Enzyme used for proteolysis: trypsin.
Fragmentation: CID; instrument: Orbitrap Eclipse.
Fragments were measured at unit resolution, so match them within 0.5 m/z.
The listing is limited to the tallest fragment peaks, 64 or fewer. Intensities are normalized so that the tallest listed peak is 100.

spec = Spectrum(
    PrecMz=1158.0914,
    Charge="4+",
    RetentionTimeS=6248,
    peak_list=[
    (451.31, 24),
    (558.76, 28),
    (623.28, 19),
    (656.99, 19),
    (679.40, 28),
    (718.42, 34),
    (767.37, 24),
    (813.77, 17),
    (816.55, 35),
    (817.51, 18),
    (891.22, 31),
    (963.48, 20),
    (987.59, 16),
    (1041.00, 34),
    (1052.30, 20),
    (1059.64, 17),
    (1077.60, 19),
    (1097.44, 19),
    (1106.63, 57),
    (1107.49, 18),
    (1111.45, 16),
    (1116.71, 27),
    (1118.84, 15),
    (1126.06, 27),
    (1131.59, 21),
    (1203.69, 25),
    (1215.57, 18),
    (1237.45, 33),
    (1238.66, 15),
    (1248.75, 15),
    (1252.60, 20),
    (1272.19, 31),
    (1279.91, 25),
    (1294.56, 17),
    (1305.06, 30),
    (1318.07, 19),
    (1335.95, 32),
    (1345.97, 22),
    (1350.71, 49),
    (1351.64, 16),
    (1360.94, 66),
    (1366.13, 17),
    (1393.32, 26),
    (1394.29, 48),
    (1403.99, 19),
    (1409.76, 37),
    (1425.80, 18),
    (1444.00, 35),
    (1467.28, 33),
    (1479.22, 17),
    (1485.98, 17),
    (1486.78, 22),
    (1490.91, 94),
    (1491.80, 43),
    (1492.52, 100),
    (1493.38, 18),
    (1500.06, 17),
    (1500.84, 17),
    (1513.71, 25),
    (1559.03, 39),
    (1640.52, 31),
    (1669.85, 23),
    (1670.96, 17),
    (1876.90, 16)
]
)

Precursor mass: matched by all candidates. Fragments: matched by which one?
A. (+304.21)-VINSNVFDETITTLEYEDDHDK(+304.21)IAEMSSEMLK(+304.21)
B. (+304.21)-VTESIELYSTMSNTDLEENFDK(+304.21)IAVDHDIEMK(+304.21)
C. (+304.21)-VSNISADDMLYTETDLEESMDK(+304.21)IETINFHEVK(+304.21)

Answer: C
Matches (b and y ions) = 5 for A, 7 for B and 24 for C.

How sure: high, 99%
Labelled peaks:
- 451.31: y1
- 679.40: y3
- 718.42: b4
- 816.55: y4
- 817.51: y4 M+1
- 891.22: y17 3+
- 963.48: y5
- 1041.00: y12 2+
- 1059.64: y6-H2O
- 1077.60: y6
- 1106.63: b8 or y13 2+
- 1131.59: y23 3+
- 1335.95: y17 2+
- 1350.71: b10
- 1351.64: b10 M+1
- 1360.94: b30 3+
- 1393.32: y18 2+
- 1409.76: y31 3+
- 1444.00: y19 2+
- 1513.71: b11
- 1559.03: y21 2+
- 1640.52: y22 2+
- 1669.85: b24 2+